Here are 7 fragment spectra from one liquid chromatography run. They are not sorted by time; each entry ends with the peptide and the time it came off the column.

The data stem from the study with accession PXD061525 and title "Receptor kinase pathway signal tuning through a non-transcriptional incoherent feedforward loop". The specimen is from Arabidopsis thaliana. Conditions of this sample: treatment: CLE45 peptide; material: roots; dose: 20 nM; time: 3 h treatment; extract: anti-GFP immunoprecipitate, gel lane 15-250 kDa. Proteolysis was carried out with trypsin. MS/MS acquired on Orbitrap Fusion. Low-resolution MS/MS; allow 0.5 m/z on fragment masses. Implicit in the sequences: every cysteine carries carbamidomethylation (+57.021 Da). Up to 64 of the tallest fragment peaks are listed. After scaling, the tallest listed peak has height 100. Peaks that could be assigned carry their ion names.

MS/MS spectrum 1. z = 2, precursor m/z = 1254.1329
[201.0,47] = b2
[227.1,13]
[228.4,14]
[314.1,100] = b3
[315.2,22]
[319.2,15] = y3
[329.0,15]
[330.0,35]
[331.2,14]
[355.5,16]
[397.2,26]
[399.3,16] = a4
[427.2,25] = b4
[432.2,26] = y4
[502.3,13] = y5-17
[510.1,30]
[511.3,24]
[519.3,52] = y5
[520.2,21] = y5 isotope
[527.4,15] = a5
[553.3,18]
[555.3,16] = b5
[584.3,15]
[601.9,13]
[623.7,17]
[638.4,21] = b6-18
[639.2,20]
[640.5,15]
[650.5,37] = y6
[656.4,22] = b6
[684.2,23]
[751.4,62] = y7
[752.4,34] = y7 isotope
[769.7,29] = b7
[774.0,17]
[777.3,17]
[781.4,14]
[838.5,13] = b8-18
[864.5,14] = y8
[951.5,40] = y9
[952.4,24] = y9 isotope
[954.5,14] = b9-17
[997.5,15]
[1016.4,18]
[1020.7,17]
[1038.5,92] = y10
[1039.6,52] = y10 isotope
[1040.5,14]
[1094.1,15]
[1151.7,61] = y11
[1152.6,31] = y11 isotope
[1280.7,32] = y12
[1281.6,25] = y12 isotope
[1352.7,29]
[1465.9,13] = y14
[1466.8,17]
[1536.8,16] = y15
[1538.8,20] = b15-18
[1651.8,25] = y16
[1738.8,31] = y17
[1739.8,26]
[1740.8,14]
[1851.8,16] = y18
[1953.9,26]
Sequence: AELLQTLSDANAELSSLTMSLGDK, 99%
RT (min): 53.1

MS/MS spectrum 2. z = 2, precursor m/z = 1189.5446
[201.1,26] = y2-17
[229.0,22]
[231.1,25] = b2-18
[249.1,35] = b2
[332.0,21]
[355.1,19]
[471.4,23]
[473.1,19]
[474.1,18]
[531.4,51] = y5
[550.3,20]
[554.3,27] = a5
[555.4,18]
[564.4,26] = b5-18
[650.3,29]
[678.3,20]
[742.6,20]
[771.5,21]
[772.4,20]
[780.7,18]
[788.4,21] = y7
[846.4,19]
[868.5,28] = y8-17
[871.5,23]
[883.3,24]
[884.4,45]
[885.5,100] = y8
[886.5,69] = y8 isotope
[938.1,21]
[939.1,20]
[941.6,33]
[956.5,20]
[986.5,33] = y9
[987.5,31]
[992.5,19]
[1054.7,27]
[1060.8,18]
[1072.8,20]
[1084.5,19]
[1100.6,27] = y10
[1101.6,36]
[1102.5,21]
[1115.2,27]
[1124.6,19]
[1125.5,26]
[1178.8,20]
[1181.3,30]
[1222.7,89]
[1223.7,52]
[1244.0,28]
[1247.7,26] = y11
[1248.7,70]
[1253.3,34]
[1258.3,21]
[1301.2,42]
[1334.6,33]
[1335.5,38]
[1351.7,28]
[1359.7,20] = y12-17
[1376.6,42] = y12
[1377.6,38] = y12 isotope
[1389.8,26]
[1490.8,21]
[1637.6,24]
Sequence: M(+15.99)TLGYCFIEFNTPQEAQNAK, 99%
RT (min): 50.4

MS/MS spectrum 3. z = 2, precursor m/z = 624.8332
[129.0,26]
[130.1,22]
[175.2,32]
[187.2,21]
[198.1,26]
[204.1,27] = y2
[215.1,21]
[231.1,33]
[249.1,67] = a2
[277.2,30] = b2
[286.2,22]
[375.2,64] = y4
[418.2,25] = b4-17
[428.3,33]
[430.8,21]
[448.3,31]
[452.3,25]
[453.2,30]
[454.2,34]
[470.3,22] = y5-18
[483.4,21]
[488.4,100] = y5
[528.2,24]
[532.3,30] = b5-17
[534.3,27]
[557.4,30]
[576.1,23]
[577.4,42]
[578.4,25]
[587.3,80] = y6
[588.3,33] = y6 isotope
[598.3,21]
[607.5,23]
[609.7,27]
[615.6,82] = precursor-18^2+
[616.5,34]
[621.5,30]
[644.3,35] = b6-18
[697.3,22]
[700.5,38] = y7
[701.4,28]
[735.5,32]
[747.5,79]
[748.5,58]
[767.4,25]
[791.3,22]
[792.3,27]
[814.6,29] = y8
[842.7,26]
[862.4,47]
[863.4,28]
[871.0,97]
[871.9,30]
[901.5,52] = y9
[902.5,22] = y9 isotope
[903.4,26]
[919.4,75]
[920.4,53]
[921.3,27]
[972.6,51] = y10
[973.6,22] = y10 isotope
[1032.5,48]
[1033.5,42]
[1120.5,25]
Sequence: EFASNLVLGNGK, 99%
RT (min): 42.5

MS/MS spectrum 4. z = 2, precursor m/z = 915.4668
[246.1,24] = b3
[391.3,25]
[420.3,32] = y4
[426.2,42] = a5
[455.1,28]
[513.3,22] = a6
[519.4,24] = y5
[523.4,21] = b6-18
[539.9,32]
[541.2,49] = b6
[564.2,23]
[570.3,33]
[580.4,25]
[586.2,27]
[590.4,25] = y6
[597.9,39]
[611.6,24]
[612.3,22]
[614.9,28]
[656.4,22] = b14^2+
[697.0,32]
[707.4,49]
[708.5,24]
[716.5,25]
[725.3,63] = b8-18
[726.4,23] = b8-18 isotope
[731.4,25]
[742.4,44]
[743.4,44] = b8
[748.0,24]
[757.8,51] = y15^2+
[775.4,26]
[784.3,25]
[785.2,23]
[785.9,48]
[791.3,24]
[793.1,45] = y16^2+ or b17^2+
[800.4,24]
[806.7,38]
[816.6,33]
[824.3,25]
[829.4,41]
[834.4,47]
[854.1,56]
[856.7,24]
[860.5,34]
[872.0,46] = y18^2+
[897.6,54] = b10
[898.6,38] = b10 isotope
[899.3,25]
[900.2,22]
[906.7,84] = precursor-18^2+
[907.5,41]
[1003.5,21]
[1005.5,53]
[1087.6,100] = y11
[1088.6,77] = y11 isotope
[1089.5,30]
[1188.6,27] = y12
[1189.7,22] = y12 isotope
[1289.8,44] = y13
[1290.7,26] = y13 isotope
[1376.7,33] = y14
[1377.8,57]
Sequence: SASAHSTTPGETIAVSSVK, 99%
RT (min): 32.4

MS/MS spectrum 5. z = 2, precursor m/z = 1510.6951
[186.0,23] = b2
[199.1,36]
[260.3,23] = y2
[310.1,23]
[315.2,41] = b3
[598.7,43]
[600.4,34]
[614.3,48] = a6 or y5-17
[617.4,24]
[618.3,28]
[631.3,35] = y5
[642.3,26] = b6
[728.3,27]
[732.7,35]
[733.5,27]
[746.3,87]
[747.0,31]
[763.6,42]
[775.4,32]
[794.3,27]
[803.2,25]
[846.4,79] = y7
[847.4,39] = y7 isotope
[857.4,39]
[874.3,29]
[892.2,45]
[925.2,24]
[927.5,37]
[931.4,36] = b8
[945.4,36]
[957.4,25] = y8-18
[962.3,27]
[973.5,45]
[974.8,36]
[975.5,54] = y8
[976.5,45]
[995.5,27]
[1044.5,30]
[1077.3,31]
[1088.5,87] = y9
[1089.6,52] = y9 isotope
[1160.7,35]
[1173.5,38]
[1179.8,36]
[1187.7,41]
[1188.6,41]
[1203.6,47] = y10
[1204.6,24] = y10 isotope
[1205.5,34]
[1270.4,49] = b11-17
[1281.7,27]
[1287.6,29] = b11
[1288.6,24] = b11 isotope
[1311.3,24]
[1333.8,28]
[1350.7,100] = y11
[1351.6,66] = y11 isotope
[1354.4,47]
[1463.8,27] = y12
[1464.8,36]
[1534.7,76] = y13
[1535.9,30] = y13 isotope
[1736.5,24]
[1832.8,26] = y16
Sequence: NAEPTECEEQVAQALFDLENTNQELK, 99%
RT (min): 52.1

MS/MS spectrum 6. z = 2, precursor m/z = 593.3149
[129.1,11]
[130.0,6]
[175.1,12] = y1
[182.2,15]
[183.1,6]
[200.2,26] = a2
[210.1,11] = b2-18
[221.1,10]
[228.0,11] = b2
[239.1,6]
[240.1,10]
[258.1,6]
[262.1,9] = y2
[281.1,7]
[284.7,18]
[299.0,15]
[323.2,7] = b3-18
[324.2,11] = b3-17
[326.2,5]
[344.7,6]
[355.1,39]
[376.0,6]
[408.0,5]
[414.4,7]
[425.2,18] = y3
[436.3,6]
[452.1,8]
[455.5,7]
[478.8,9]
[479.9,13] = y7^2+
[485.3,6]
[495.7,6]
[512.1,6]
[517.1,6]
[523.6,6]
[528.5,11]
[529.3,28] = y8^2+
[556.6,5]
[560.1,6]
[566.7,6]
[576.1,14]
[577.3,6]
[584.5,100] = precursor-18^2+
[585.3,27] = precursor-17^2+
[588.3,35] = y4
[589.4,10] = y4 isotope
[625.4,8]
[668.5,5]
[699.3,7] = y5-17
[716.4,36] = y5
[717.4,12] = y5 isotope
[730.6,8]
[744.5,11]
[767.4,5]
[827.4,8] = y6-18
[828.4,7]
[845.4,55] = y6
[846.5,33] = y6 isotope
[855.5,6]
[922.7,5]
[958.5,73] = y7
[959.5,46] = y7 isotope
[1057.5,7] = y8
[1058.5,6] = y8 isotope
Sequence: QVIEKYYSR, 99%
RT (min): 30.4

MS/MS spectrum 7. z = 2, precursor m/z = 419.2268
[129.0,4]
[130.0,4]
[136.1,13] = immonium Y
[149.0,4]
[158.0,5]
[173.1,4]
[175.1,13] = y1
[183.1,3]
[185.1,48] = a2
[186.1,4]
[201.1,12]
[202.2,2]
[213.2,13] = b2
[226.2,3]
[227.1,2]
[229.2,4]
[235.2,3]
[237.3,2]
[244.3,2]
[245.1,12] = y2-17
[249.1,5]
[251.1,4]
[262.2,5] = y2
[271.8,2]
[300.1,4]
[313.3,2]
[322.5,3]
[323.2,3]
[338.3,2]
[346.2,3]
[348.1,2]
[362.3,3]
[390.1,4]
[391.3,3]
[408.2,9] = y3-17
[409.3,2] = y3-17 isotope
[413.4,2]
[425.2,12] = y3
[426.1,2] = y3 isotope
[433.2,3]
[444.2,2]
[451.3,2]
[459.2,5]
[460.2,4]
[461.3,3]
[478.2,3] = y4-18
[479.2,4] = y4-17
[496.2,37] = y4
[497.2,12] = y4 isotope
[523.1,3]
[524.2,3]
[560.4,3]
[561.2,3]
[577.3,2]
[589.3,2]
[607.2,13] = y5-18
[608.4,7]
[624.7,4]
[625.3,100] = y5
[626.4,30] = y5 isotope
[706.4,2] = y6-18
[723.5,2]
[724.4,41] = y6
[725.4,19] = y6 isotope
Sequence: IVEAYSR, 99%
RT (min): 28.3